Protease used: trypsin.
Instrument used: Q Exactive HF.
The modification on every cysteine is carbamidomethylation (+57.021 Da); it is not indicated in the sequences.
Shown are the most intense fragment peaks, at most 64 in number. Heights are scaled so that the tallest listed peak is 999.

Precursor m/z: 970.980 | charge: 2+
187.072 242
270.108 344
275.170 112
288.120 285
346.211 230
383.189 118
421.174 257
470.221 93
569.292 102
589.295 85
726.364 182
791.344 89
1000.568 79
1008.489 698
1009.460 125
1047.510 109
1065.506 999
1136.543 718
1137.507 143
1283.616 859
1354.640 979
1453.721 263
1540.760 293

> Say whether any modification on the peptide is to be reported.
No, nothing to report.

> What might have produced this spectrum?
GETLSVAFAGPGQHQDAGAK
Confidence: near certain, 99%

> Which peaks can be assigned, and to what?
| m/z | ion |
|---|---|
| 187.072 | b2 |
| 270.108 | b3-H2O |
| 275.170 | y3 |
| 288.120 | b3 |
| 346.211 | y4 |
| 383.189 | b4-H2O |
| 470.221 | b5-H2O |
| 569.292 | b6-H2O |
| 589.295 | y6 |
| 726.364 | y7 |
| 1008.489 | y10 |
| 1047.510 | y11-H2O |
| 1065.506 | y11 |
| 1136.543 | y12 |
| 1283.616 | y13 |
| 1354.640 | y14 |
| 1453.721 | y15 |
| 1540.760 | y16 |

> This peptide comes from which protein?
Fe-S cluster assembly protein SufB (RSA3_12935, A0A147F5H7, Microbacterium testaceum), residues 318 to 337; number of other genes with the same peptide: 5.

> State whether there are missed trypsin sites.
The peptide contains none.

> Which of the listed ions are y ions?
y3, y4, y6, y7, y10, y11, y12, y13, y14, y15 and y16.

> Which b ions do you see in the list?
b2 and b3.